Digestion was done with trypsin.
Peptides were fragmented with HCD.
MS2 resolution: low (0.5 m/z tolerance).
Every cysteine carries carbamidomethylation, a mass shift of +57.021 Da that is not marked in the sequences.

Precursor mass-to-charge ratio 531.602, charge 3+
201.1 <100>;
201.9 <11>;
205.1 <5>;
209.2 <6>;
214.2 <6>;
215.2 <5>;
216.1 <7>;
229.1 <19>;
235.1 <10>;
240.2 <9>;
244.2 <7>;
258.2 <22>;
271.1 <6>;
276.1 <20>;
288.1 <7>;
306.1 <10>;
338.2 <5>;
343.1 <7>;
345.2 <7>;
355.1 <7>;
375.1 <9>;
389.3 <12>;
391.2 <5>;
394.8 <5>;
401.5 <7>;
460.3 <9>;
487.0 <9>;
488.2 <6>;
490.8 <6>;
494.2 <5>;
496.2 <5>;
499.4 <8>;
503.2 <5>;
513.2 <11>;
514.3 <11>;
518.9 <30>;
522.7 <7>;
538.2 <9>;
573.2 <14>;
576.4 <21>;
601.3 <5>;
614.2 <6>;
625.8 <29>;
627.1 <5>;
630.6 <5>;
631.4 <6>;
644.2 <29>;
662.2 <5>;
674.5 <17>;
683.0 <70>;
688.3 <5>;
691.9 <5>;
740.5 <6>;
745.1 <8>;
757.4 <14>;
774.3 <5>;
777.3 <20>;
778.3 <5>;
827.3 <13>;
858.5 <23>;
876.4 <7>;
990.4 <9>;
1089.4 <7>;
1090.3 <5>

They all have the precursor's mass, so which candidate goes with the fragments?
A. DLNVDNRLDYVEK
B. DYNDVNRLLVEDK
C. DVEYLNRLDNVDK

A, sequence DLNVDNRLDYVEK.

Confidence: confident
Explained peaks: 276.1 (y2), 375.1 (y3), 538.2 (y4), 518.9 (y8++), 576.4 (y9++), 625.8 (y10++), 683.0 (y11++), 229.1 (b2), 343.1 (b3), 827.3 (b7), 258.2 (y2-H2O), 201.1 (a2)